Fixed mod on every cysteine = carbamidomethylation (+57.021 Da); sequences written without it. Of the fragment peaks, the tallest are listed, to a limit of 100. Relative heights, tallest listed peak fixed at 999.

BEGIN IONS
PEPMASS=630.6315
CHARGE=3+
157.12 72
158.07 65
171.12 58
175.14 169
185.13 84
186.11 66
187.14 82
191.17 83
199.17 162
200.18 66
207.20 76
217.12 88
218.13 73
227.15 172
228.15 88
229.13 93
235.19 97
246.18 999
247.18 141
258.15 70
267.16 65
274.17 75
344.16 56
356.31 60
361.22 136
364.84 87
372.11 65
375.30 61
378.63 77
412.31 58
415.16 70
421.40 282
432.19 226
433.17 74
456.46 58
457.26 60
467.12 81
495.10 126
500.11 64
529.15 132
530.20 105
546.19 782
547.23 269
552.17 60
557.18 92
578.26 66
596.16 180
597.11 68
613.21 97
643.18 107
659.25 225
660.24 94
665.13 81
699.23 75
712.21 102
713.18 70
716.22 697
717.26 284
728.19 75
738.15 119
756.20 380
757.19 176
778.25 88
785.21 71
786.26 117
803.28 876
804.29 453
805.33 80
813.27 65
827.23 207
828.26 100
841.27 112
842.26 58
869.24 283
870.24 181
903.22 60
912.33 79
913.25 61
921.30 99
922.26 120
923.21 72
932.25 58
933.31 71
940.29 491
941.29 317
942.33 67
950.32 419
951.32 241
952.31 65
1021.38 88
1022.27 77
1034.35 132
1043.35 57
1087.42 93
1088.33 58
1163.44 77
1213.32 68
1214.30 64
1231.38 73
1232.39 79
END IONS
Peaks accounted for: y1 +R 175.14, y2 +A 246.18, y3 +D 361.22, y4 +A 432.19, y5 +N 546.19, y6 +L 659.25, y7 +G 716.22, y8 +S 803.28, y9 +F 950.32, y10 +A 1021.38, b4 495.10, b5 +T 596.16, b6 +C 756.20, b6^2+ 378.63, b7 +L 869.24, b8 +A 940.29, b9 +F 1087.42, b11 +SG 1231.38, y3-NH3 344.16, y4-NH3 415.16, y5-NH3 529.15, y7-NH3 699.23, y8-NH3 786.26, y9-NH3 933.31, b5-H2O 578.26, b6-H2O 738.15, a6 728.19, a7 841.27, b2 or y2-NH3 229.13, y4 iso1 433.17, y5 iso1 547.23, b5 iso1 597.11, y6 iso1 660.24, y7 iso1 717.26, b6 iso1 757.19, y8 iso1 804.29, b7 iso1 870.24, b8 iso1 941.29, y9 iso1 951.32, b9 iso1 1088.33
Best candidate: LDEHTCLAFSGLNADAR - 99%
Monoisotopic mass: 1888.8738 Da
Share of listed intensity explained: 65%
Neutral mass: 1888.873 Da
Order not fixed by the main ion series: L1-H4

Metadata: Organism: Plasmodium berghei anka. Formaldehyde-fixed parasites lysed in RIPA, anti-HA magnetic bead immunoprecipitation, on-bead urea reduction/alkylation and trypsin digestion, C18 desalting; nanoLC-ESI-MS/MS DDA on Q Exactive Plus or Orbitrap Fusion Lumos, 90 min C18 gradient. Sample details: strain: ANKA; extract: anti-HA co-immunoprecipitation. MS2 resolution: low (0.5 m/z tolerance).